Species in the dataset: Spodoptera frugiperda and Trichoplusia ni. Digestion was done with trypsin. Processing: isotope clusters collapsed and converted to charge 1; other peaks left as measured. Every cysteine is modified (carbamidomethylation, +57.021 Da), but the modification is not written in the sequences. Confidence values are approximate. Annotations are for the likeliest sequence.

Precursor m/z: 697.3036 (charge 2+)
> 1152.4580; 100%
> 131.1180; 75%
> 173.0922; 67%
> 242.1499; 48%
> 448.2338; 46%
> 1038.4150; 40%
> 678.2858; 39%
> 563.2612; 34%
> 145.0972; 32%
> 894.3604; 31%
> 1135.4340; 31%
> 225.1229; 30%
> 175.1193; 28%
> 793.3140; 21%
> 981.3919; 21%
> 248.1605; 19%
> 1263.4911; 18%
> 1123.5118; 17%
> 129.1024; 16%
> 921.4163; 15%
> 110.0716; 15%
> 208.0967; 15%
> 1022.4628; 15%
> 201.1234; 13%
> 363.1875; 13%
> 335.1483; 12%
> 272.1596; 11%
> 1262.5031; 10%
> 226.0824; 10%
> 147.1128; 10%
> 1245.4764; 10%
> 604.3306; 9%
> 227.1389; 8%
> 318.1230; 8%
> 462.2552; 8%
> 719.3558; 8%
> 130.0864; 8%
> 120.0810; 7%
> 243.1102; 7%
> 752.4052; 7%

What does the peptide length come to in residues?
The peptide has 12 residues.

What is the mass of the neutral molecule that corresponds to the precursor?
First m/z − 1.00728, then × 2: 1392.593 Da.

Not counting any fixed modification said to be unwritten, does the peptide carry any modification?
Modifications to report: none.

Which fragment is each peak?
y1 175.1193
y2 335.1483
y3 448.2338
y4 563.2612
y5 678.2858
y6 793.3140
y7 894.3604
y8 981.3919
y9 1038.4150
y10 1152.4580
b2 242.1499
y2-NH3 318.1230
y10-NH3 1135.4340
y11-H2O 1262.5031
y11-NH3 1263.4911
b2-NH3 225.1229
int. QN 243.1102

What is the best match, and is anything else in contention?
{"LQNGSTDDDLCR": "high"}